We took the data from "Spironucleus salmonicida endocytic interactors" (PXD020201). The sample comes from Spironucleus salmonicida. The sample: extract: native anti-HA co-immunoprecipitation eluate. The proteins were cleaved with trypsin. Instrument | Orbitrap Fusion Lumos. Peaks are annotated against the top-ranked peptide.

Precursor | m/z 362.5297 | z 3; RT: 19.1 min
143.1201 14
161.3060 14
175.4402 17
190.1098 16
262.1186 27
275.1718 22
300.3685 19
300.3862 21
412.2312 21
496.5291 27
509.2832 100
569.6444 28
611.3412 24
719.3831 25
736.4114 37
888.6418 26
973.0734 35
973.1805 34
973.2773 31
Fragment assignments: {"y_2": 275.1718, "y_3": 412.2312, "y_4": 509.2832, "y_6": 736.4114, "y_6-NH3": 719.3831}
Possible sequences:
- TTFNIPHQK [confident]
PTMs: none
Chemical formula: C49H76N14O14
Calculated mass: 1084.5665 Da
Precursor error: +0.7 ppm
Backbone bonds with an ion: 4 of 8
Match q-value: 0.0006
Protein match: SNF2 family chromodomain helicase-DNA-binding protein (SS50377_12970, V6M1F1)
Protein positions: 1596-1604
Organism: Spironucleus salmonicida
Order taken from the database: T1-F3, N4-I5, Q8-K9